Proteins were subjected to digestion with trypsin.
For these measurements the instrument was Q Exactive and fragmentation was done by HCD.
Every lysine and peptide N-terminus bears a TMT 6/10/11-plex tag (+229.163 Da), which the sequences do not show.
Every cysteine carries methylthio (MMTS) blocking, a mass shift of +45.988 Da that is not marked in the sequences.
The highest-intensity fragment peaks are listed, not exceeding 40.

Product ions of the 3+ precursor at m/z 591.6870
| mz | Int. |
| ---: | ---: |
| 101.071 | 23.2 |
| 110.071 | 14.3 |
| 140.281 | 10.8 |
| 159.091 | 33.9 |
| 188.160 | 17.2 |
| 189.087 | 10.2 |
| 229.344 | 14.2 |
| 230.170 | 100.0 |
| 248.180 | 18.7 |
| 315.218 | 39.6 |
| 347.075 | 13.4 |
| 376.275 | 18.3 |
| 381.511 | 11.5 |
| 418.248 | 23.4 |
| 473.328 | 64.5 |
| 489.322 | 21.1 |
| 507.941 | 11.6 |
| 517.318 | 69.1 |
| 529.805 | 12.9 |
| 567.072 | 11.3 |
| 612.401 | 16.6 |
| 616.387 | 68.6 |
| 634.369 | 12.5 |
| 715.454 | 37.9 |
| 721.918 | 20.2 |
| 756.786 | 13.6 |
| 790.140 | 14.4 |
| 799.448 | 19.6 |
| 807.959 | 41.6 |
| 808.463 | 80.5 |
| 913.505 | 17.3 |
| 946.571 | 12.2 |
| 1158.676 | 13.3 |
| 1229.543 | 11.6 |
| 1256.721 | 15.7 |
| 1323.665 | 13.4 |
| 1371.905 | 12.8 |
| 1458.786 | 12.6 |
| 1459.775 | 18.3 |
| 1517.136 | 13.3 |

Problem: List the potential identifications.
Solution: {"TSVVVQWDRPK": "99%"}

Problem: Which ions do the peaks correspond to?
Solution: 376.275 [y1], 473.328 [y2], 315.218 [y3^2+], 529.805 [y6^2+], 1256.721 [y8], 721.918 [y10^2+], 418.248 [b2], 517.318 [b3], 616.387 [b4], 715.454 [b5], 612.401 [y3-17], 913.505 [y5-17], 489.322 [a3], 101.071 [Q immonium], 159.091 [W immonium], 230.170 [cleaved tag]

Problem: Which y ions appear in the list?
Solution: y1, y2, y3, y6, y8 and y10.

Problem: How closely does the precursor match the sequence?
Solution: Since the calculated m/z is 591.6856, the error works out to +2.3 ppm.

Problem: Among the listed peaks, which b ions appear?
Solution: b2, b3, b4 and b5.

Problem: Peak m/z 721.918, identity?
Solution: m/z 721.918 is identified as y10^2+, representing the last 10 residues (SVVVQWDRPK), charge 2+.